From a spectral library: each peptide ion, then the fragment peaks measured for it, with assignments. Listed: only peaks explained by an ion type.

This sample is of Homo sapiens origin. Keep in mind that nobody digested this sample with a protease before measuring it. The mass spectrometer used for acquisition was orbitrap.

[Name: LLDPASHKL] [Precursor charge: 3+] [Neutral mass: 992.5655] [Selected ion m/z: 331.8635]
70.066/20.7 "immonium P",
84.081/2.4 "immonium K-NH3",
86.097/100.0 "immonium L/I",
88.040/1.3 "immonium D",
110.072/3.8 "immonium H",
132.102/2.5 "y1",
141.103/5.5 "PA-CO internal",
169.098/3.3 "PA internal",
185.092/7.2 "DP-CO internal",
197.103/1.6 "SH-CO internal",
199.181/15.1 "a2",
201.124/8.9 "LD-CO internal",
213.088/3.3 "DP internal",
225.099/6.6 "SH internal",
227.176/2.8 "b2",
229.120/6.1 "LD internal",
260.198/7.8 "y2",
266.162/6.5 "HK internal",
278.126/1.3 "ASH-H2O internal",
284.125/1.4 "DPA internal",
296.135/3.2 "ASH internal",
342.203/1.6 "b3",
353.192/3.6 "SHK internal",
384.207/2.8 "y7++",
393.187/4.3 "PASH internal",
397.256/4.5 "y3",
424.232/5.8 "ASHK internal",
466.276/1.4 "y4-H2O",
484.289/8.2 "y4",
521.284/23.7 "PASHK internal",
537.315/2.1 "y5-H2O",
555.326/13.4 "y5",
634.367/10.0 "y6-H2O",
652.379/82.3 "y6",
767.406/1.0 "y7"
$$$$
Confidence in the match: 99%

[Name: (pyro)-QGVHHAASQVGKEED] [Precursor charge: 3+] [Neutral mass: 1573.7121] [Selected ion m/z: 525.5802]
110.070/12.4 "immonium H",
134.045/13.4 "y1",
186.124/23.1 "GK internal",
216.099/9.7 "SQ internal",
240.135/5.8 "a3",
245.077/10.4 "y2-H2O",
285.193/4.1 "VGK internal",
297.157/8.7 "SQV-H2O internal",
315.167/13.8 "SQV internal",
374.119/4.3 "y3-H2O",
377.177/24.0 "b8-H2O++",
386.181/13.6 "b8++",
393.686/3.8 "y7-H2O++",
405.188/18.5 "b4",
414.236/12.6 "VGKE internal",
444.208/12.7 "GKEE internal",
450.211/11.2 "b9++",
514.253/19.3 "a5",
520.229/5.9 "y4",
542.249/76.1 "b5",
559.241/5.3 "y5-H2O",
577.247/53.9 "y5",
585.290/6.3 "a6",
613.286/100.0 "b6",
654.306/3.7 "y12++",
656.821/3.9 "b13++",
658.311/4.0 "y6-H2O",
676.316/29.6 "y6",
684.322/76.6 "b7",
753.345/29.3 "b8-H2O",
771.354/12.3 "b8",
787.346/14.5 "y7-NH3",
881.399/39.5 "b9-H2O",
891.401/4.7 "y8",
899.415/16.5 "b9"
$$$$
Confidence in the match: 99%

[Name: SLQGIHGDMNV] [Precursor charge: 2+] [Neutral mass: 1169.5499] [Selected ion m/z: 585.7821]
84.044/15.8 "immonium Q-NH3",
86.097/100.0 "immonium L/I",
87.056/7.7 "immonium N",
101.072/16.8 "immonium Q",
110.072/17.0 "immonium H",
118.087/6.2 "y1",
173.129/64.5 "a2",
201.124/16.4 "b2",
672.274/5.9 "y6",
808.393/11.9 "b8",
842.384/5.7 "y8",
939.435/7.3 "b9",
953.414/8.2 "y9-NH3",
970.427/8.2 "y9"
$$$$
Confidence in the match: 99%